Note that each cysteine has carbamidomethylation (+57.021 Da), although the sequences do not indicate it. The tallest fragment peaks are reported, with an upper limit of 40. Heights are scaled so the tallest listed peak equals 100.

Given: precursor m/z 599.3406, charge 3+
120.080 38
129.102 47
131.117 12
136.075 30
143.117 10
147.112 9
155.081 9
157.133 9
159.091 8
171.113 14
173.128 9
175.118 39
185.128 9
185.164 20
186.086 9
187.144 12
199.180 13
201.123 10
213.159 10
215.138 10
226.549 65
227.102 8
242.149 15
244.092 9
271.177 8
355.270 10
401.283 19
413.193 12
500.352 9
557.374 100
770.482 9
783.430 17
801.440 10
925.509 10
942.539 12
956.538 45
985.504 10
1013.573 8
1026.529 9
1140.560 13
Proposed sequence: KLLDQGQAGDNVGLLVR
Match confidence: firm, 99%
Modified residues: none | Theoretical neutral mass: 1794.9952 Da | Error: +2.7 ppm | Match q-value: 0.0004
Fragment assignments:
175.118 y1
244.092 internal AGD
355.270 b3
500.352 y4
557.374 y5
770.482 y7
783.430 b7
925.509 y9-NH3
942.539 y9
1013.573 y10
1026.529 b10
1140.560 b11

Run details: Sample conditions: material: tomb wall material. Peptides were generated by digestion with trypsin. Spectrometer: Orbitrap Exploris 480.